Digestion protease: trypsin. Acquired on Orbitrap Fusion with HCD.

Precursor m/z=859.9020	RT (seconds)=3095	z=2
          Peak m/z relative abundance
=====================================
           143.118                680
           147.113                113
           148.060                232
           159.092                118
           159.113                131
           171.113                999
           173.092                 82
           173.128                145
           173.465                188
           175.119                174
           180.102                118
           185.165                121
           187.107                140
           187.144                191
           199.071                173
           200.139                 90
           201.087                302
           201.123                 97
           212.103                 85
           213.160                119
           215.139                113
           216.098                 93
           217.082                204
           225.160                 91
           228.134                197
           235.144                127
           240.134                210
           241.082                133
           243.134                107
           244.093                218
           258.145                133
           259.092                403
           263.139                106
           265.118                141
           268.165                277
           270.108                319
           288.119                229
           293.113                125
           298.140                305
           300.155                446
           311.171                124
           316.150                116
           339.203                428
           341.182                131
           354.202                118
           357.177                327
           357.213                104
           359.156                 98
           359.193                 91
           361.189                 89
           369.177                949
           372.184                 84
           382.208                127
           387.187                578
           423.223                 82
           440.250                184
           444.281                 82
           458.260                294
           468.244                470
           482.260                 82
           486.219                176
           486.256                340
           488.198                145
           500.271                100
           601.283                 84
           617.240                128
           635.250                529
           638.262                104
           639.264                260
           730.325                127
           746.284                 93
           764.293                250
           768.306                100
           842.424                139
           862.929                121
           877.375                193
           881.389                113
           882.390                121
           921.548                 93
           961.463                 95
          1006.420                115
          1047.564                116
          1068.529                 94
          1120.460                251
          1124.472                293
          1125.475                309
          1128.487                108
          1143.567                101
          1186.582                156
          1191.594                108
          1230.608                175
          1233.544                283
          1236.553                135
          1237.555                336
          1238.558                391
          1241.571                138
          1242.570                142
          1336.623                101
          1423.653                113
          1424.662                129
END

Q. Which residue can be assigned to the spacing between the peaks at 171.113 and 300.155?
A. Here the gap is 129.042, a match for glutamate (E) with its residue mass of 129.043.

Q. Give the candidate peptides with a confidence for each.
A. VAESVINELEKDDEE, 99%

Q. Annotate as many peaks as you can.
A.
- 171.113: b2
- 369.177: b4-H2O
- 143.118: a2
- 387.187: b4
- 635.250: y5
- 468.244: b5-H2O
- 300.155: b3
- 259.092: y2-H2O
- 486.256: b5
- 357.177: internal-INE
- 270.108: internal-AES-H2O
- 298.140: internal-ESV-H2O
- 458.260: a5
- 1233.544: y10
- 1120.460: y9
- 764.293: y6
- 148.060: y1
- 288.119: internal-AES
- 877.375: y7
- 486.219: internal-NELE
- 488.198: internal-EKDD
- 842.424: b8
- 617.240: y5-H2O
- 316.150: internal-ESV
- 1006.420: y8
- 500.271: internal-ELEK
- 359.156: internal-KDD
- 746.284: y6-H2O
- 359.193: a4